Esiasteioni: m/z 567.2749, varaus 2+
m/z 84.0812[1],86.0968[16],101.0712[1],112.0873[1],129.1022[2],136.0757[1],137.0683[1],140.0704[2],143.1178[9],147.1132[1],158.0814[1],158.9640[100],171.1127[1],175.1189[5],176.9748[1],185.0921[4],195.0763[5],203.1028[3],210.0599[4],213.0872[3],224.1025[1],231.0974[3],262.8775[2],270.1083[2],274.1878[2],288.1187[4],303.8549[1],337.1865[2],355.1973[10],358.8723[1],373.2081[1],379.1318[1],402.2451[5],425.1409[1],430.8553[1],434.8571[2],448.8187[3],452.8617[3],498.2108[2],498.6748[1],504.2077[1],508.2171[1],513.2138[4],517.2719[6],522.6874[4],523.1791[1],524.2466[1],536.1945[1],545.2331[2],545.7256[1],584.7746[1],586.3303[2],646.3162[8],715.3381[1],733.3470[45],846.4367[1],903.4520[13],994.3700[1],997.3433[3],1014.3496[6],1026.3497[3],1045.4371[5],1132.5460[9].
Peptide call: ETGISEDQVR (0.99)
Chemical formula: C45H76N14O20 | Error: -0.7 ppm | Matched intensity: 36% | Cleavages seen: 8 of 9 | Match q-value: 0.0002 | Protein: DUF541 domain-containing protein (NVIE_006880, A0A060HH59) | Position in protein: 258-267 | Protein's organism: Nitrososphaera viennensis
Annotated peaks: {"86.0968": "immonium L/I", "101.0712": "immonium Q", "112.0873": "immonium R-NH3", "175.1189": "y1", "203.1028": "a2", "213.0872": "b2-H2O", "231.0974": "b2", "270.1083": "b3-H2O", "274.1878": "y2", "288.1187": "b3", "402.2451": "y3", "517.2719": "y4", "646.3162": "y5", "715.3381": "y6-H2O", "733.3470": "y6", "846.4367": "y7", "903.4520": "y8"}

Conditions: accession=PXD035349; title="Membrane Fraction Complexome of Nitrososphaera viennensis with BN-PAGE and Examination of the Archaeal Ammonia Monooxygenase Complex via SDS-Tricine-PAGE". The sample under study is from Nitrososphaera viennensis EN76. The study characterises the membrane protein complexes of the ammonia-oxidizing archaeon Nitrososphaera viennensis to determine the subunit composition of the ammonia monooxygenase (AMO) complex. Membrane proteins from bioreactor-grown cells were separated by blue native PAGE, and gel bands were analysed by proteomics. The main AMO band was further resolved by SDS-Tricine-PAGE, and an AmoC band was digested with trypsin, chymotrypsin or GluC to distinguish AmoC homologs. Sample conditions: strain: EN76; material: membrane fraction; medium: freshwater medium with ammonium chloride and pyruvate; setting: continuous bioreactor culture; extract: n-dodecyl-beta-D-maltoside solubilised membrane proteins, gel bands. Enzymatic digestion was performed using trypsin. The measurements were made on Q Exactive HF. Multiply charged fragments may be listed at their singly charged m/z, since the data were charge-deconvoluted.